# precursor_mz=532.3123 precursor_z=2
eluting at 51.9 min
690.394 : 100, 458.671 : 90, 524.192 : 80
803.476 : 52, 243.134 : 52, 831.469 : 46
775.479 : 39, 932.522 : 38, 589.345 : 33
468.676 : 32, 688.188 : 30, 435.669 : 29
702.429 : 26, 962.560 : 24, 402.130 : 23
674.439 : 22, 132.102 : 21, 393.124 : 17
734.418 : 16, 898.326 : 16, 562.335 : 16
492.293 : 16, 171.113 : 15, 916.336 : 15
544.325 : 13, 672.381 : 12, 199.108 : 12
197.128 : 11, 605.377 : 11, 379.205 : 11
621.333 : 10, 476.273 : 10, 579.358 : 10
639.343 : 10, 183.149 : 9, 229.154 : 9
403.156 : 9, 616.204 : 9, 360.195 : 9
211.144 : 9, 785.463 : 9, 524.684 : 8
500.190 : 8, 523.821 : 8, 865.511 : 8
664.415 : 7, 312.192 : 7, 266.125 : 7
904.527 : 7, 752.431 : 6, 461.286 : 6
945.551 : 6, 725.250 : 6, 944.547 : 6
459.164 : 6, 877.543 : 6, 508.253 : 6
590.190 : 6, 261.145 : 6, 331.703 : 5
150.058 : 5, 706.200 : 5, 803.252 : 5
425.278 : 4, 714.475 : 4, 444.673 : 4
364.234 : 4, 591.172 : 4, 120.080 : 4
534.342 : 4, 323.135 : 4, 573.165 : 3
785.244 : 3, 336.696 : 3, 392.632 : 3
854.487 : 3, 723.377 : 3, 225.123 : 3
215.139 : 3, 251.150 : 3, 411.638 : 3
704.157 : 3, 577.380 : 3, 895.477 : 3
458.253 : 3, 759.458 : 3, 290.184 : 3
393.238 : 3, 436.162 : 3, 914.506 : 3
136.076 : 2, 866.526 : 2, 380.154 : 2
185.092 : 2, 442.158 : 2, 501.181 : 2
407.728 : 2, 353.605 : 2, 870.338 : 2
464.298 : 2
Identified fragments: 132.102 y1, 171.113 a2, 199.108 b2, 243.134 y2-18, 261.145 y2, 312.192 b3, 336.696 b6-18^2, 364.234 int(LLH), 393.238 b7-18^2, 425.278 b4, 458.253 b8-17^2, 461.286 int(PLLH), 492.293 int(LLHQ), 508.253 int(HQIE), 534.342 a5, 544.325 b5-18, 562.335 b5, 589.345 int(PLLHQ), 621.333 y5-18, 639.343 y5, 672.381 b6-18, 690.394 b6, 702.429 int(PLLHQI), 734.418 y6-18, 752.431 y6, 775.479 a7, 785.463 b7-18, 803.476 b7, 865.511 y7, 904.527 a8, 914.506 b8-18, 932.522 b8, 962.560 y8
First choice: TPLLHQIEL
Certainty: 0.99
Formula: C49H82N12O14 | Calculated mass: 1062.6073 Da | Precursor mass error: +2.5 ppm | Explained intensity: 46% | Bonds covered: 8 of 8

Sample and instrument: The sample was sourced from Homo sapiens. Conditions of this sample: strain: C1R.B*07:02; material: B-lymphoblastoid cells; genotype: transfected with HLA-B*07:02; treatment: uninfected; extract: HLA class I peptides immunopurified with W6/32 antibody; fraction: pool 5. Protease treatment was omitted before the peptides were measured. The measurements were made on Q Exactive.